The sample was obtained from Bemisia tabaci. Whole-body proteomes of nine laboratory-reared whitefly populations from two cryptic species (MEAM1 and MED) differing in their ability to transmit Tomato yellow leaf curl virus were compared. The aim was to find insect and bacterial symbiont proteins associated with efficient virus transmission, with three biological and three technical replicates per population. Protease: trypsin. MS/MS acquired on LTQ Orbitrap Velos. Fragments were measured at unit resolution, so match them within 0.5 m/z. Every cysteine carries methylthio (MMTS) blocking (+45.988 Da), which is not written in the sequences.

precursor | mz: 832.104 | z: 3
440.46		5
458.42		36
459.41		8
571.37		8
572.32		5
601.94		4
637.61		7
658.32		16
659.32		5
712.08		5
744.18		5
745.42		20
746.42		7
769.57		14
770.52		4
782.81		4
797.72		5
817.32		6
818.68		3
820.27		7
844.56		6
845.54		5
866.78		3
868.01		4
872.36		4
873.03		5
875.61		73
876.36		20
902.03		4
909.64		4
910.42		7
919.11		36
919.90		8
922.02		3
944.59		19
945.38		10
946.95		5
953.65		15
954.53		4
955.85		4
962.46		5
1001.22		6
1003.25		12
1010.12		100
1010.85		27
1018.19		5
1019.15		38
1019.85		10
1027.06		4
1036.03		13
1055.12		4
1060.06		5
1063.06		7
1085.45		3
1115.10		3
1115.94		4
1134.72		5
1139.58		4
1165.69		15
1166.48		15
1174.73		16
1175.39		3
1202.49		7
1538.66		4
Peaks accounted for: 458.42 = y(4); 459.41 = y(4) 13C; 571.37 = y(5); 601.94 = b(13)^2; 658.32 = y(6); 659.32 = y(6) 13C; 745.42 = y(7); 746.42 = y(7) 13C; 769.57 = b(16)^2; 844.56 = y(8); 875.61 = b(18)^2; 919.11 = b(19)^2; 953.65 = b(20)-H2O^2; 962.46 = b(20)^2; 1010.12 = b(21)-H2O^2; 1019.15 = b(21)^2; 1134.72 = y(23)^2; 1165.69 = b(24)-H2O^2; 1174.73 = b(24)^2; 1202.49 = b(13); 1538.66 = y(14)
Assignment: LIGAVGTGAESFVACDLVSSLPTIK
Confidence: fairly confident, 90%
Theoretical neutral mass: 2493.2859 Da; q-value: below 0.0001; Source protein: Peptidase A1 domain-containing protein (BEMITA_LOCUS9366, A0A9P0AFT4); Protein's organism: Bemisia tabaci